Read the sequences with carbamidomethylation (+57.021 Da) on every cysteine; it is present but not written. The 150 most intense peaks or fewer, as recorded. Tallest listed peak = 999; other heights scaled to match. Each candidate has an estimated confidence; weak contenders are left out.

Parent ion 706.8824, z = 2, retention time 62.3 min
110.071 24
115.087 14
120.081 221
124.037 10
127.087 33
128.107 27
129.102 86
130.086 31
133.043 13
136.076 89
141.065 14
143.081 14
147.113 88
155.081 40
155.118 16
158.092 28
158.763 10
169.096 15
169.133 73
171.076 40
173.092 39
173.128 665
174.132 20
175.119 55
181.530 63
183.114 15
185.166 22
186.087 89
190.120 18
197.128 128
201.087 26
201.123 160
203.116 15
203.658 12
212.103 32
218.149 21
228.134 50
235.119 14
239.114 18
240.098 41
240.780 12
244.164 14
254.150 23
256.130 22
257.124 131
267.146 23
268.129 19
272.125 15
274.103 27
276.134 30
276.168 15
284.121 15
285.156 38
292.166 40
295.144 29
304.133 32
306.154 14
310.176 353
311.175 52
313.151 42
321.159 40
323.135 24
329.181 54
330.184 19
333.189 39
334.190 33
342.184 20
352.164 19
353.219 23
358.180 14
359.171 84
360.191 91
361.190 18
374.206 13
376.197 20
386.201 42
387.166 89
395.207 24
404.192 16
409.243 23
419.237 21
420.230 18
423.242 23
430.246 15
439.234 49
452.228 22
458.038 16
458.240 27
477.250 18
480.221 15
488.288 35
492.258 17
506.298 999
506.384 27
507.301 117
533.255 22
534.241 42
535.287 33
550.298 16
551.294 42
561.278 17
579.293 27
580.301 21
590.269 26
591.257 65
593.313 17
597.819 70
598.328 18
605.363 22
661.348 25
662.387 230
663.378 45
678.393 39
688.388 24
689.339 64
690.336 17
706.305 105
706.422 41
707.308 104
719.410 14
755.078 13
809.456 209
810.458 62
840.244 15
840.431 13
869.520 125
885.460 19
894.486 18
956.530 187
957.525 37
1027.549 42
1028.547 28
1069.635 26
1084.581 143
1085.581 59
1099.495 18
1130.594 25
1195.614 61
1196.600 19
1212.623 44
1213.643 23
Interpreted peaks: y1 +K (147.113) | y2 +Y (310.176) | y3 +V (409.243) | y4 +P (506.298) | y5 +V (605.363) | y6 +G (662.387) | y7 +F (809.456) | y8 +F (956.530) | y9 +A (1027.549) | y10 +G (1084.581) | b2 +TV (201.123) | b3 +Q (329.181) | b4 +G (386.201) | y1-H2O (129.102) | y1-NH3 (130.086) | y2-H2O (292.166) | y4-H2O (488.288) | y11-NH3 (1195.614) | b2-H2O (183.114) | b3-H2O (311.175) | b5-H2O (439.234) | a2 (173.128) | int QG-CO (158.092) | int VP-CO (169.133) | int QG (186.087) | int VP (197.128) | int VQ (228.134) | int GVP (254.150) | int QGA (257.124) | int GAF (276.134) | int VQG (285.156) | int FF (295.144) | int FFG (352.164) | int GVPV (353.219) | int PVY (360.191) | int QGAF (404.192) | imm(F) (120.081) | imm(Y) (136.076) | a2 13C (174.132) | b3 13C (330.184) | y4 13C (507.301) | y7 13C (810.458) | y8 13C (957.525) | y9 13C (1028.547) | y10 13C (1085.581)
Best candidate: TVQGAFFGVPVYK
Reliability: confident
Chemical formula: C69H101N15O17
Calculated mass: 1411.7500 Da
Precursor mass error: +0.2 ppm
Share of listed intensity explained: 64%
Bonds covered: 11 of 12
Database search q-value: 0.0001
Organism: Mus musculus
Neutral mass: 1411.750 Da

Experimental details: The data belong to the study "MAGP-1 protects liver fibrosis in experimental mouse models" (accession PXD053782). The sample is from Mus musculus. The sample: material: liver extracellular matrix scaffold; genotype: wild type (Mfap2+/+ littermate); treatment: carbon tetrachloride (CCl4) injection; time: 8 weeks of CCl4; extract: decellularized insoluble matrix, in-solution digest. Peptides were generated by digestion with trypsin. The fragmentation method was HCD, and the measurements were made on LTQ Orbitrap Elite.